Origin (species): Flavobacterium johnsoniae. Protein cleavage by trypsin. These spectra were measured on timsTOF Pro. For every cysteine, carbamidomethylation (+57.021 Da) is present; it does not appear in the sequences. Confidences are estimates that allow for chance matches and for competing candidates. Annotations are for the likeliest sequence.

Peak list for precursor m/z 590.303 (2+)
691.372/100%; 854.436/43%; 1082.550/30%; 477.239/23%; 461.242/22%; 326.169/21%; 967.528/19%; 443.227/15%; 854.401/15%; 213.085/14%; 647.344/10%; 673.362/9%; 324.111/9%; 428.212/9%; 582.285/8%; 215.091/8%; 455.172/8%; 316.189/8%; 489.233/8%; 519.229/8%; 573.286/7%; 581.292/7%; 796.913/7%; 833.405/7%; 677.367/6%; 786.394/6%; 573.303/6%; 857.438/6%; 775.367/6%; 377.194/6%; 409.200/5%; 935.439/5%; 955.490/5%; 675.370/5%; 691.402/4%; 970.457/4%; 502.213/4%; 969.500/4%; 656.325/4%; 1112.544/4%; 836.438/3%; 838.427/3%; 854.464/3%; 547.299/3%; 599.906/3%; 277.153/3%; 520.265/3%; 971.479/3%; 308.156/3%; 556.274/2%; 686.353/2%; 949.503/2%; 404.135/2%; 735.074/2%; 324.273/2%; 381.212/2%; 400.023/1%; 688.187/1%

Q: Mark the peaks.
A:
y6 691.372
y7 854.436
y9 1082.550
y4 477.239
a4 461.242
b3 326.169
y8 967.528
b2 213.085
y6-18 673.362
internal-TLT 316.189
b4 489.233
precursor-18^2 581.292
b7-18 786.394
y5-17 573.303
y7-18 836.438
internal-LY 277.153
b3-18 308.156
y8-18 949.503

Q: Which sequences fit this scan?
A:
#1 PDLYTLTNSR, near certain

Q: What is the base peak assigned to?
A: mz=691.372; ion=y6; description=the last 6 residues (TLTNSR), charge 1+

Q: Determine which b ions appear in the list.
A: b2, b3 and b4.

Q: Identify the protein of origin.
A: SusC/RagA family TonB-linked outer membrane protein (BKM63_19120, A0A1J7BN29), residues 571 to 580 (other genes whose proteins hold it: 1).

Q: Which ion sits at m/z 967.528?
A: Ion: y8. m/z: 967.528. Corresponds to the last 8 residues (LYTLTNSR), charge 1+.